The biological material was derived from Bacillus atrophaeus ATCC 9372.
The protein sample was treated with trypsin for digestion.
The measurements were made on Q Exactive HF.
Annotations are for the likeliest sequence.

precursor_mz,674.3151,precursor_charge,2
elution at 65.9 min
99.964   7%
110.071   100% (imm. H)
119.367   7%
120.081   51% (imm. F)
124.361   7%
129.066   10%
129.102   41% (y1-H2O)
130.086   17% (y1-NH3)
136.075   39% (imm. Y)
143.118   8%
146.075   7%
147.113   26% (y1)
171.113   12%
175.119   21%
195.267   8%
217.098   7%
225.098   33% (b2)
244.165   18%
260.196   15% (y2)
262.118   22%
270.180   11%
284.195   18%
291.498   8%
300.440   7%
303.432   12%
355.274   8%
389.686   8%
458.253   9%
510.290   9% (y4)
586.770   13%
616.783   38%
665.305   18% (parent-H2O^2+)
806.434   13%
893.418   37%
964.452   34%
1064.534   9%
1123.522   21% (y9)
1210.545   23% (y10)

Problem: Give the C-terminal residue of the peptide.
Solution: Lysine, K.

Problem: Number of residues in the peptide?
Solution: 11 residues long.

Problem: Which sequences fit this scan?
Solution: HSSESYFSYLK (0.99)

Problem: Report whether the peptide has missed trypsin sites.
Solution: No missed sites.

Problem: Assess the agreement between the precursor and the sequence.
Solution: Theory gives m/z 674.3144; the error is then +1.0 ppm.

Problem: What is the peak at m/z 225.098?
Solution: m/z 225.098 is due to b2, that is, the first 2 residues (HS), charge 1+.